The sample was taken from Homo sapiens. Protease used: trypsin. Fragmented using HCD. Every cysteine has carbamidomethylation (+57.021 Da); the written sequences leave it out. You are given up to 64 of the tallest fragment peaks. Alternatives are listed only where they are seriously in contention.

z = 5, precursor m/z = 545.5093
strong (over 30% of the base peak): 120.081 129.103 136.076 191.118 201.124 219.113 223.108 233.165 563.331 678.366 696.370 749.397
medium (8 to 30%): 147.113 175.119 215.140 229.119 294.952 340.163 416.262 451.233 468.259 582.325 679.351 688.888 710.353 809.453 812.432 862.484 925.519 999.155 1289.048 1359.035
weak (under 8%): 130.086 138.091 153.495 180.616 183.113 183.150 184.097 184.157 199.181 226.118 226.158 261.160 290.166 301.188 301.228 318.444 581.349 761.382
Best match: DLKPQNLLINERGELKLADFGLAR, good, 90%
Chemical formula: C121H203N35O36
Error: -1.1 ppm
Cleavages seen: 10 of 23
Order taken from the database: D1-L2, K3-Q5, L8-K16, G21-A23
Ion assignments: 201.124 = a2; 120.081 = immonium F; 696.370 = b6; 563.331 = y5; 749.397 = y7; 678.366 = y6; 416.262 = y4; 229.119 = b2; 809.453 = b7; 862.484 = y8; 582.325 = b5; 468.259 = int KPQN; 340.163 = int PQN; 175.119 = y1; 226.158 = int KP; 226.118 = int PQ